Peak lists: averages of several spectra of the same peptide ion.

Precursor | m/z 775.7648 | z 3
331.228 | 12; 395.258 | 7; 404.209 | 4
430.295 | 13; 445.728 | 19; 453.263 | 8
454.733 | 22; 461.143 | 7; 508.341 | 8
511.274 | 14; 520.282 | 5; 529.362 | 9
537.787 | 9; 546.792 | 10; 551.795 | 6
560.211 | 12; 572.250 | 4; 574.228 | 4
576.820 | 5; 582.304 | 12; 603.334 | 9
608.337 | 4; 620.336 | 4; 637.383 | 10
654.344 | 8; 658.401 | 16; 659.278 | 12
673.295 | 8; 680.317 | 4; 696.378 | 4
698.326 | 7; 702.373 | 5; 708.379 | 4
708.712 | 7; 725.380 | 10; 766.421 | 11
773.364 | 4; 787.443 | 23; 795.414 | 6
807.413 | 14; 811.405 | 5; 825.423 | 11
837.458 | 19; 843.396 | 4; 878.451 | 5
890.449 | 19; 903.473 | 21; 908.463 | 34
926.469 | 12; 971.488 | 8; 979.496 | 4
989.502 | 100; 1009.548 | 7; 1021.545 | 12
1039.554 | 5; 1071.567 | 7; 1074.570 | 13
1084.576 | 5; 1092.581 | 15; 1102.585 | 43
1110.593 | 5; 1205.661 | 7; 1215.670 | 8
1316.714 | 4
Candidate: LAPILEEAATTLLSDEEVVIAK [99%]
PTMs: none
Molecular formula: C104H177N23O36
Intensity explained: 50%
Cleavages seen: 14 of 21
Stretches of unproven order: L1-I4, A9-T10, S14-D15, I20-K22
Peak identities:
331.228 | 12 [y3]; 395.258 | 7 [b4]; 404.209 | 4 [?]
430.295 | 13 [y4]; 445.728 | 19 [?]; 453.263 | 8 [int(PILE)]
454.733 | 22 [?]; 461.143 | 7 [int(SDEE)]; 508.341 | 8 [b5]
511.274 | 14 [?]; 520.282 | 5 [?]; 529.362 | 9 [y5]
537.787 | 9 [?]; 546.792 | 10 [?]; 551.795 | 6 [y10^2]
560.211 | 12 [?]; 572.250 | 4 [?]; 574.228 | 4 [?]
576.820 | 5 [?]; 582.304 | 12 [int(PILEE)]; 603.334 | 9 [?]
608.337 | 4 [y11^2]; 620.336 | 4 [?]; 637.383 | 10 [b6]
654.344 | 8 [?]; 658.401 | 16 [y6]; 659.278 | 12 [?]
673.295 | 8 [?]; 680.317 | 4 [?]; 696.378 | 4 [?]
698.326 | 7 [?]; 702.373 | 5 [?]; 708.379 | 4 [?]
708.712 | 7 [?]; 725.380 | 10 [?]; 766.421 | 11 [b7]
773.364 | 4 [?]; 787.443 | 23 [y7]; 795.414 | 6 [?]
807.413 | 14 [?]; 811.405 | 5 [?]; 825.423 | 11 [?]
837.458 | 19 [b8]; 843.396 | 4 [?]; 878.451 | 5 [?]
890.449 | 19 [?]; 903.473 | 21 [?]; 908.463 | 34 [?]
926.469 | 12 [?]; 971.488 | 8 [y9-H2O]; 979.496 | 4 [?]
989.502 | 100 [y9]; 1009.548 | 7 [b10]; 1021.545 | 12 [?]
1039.554 | 5 [?]; 1071.567 | 7 [?]; 1074.570 | 13 [?]
1084.576 | 5 [y10-H2O]; 1092.581 | 15 [b11-H2O]; 1102.585 | 43 [y10]
1110.593 | 5 [b11]; 1205.661 | 7 [b12-H2O]; 1215.670 | 8 [y11]
1316.714 | 4 [y12]

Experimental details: The specimen is from Zea mays. Fragmentation: CID.